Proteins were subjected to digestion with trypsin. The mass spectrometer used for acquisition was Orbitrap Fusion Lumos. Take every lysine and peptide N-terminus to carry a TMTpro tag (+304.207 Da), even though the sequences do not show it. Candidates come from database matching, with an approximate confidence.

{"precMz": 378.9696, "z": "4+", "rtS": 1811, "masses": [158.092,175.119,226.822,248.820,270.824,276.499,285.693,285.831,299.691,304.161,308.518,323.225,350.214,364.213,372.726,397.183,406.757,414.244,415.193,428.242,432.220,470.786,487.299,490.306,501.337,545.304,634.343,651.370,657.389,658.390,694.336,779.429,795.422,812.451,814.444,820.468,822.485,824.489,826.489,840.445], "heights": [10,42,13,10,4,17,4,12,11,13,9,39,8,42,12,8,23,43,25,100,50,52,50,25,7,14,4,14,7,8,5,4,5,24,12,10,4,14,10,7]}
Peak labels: 428.242 [b4++]; 432.220 [y3]; 364.213 [b3++]; 175.119 [y1]; 415.193 [y3-NH3]; 545.304 [y4]; 304.161 [y2]; 285.831 [b4+++]; 299.691 [b2++]; 158.092 [y1-NH3]; 658.390 [y5]
Proposed sequence: RHEQLLQER, high
Mods: only the fixed ones
Monoisotopic mass: 1511.8493 Da
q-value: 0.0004
Neutral mass: 1511.849 Da
Order not shown by the fragments: R1-H2